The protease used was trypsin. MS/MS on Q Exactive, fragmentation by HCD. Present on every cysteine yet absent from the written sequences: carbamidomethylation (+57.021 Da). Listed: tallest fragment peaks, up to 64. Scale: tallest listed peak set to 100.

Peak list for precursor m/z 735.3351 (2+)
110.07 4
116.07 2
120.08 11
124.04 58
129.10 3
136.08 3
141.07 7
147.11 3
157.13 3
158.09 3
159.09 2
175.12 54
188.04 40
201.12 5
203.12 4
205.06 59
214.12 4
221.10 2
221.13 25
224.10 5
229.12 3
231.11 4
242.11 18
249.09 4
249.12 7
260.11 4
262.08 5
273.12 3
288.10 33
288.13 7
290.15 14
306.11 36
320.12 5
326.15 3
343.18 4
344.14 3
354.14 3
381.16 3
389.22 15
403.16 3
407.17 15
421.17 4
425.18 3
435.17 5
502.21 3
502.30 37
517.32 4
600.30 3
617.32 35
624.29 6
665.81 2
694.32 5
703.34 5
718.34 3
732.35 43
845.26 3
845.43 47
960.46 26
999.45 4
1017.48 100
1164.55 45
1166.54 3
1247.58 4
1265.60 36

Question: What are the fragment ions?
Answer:
* 175.12 = y1
* 290.15 = y2
* 389.22 = y3
* 502.30 = y4
* 617.32 = y5
* 732.35 = y6
* 845.43 = y7
* 960.46 = y8
* 1017.48 = y9
* 1164.55 = y10
* 1265.60 = y11
* 205.06 = b2
* 306.11 = b3
* 158.09 = y1-NH3
* 273.12 = y2-NH3
* 600.30 = y5-NH3
* 1247.58 = y11-H2O
* 624.29 = y11-H2O++
* 141.07 = b2-CH4SO
* 242.11 = b3-CH4SO
* 288.10 = b3-H2O
* 435.17 = b4-H2O
* 201.12 = internal-DI-CO
* 221.13 = internal-TF-CO
* 229.12 = internal-DI
* 231.11 = internal-TF-H2O
* 249.12 = internal-TF
* 320.12 = internal-FGD
* 344.14 = internal-DID
* 421.17 = internal-TFGD
* 120.08 = imm F

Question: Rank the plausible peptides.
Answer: GM[Oxidation]TFGDIDDIVDR
Estimated probability: 99%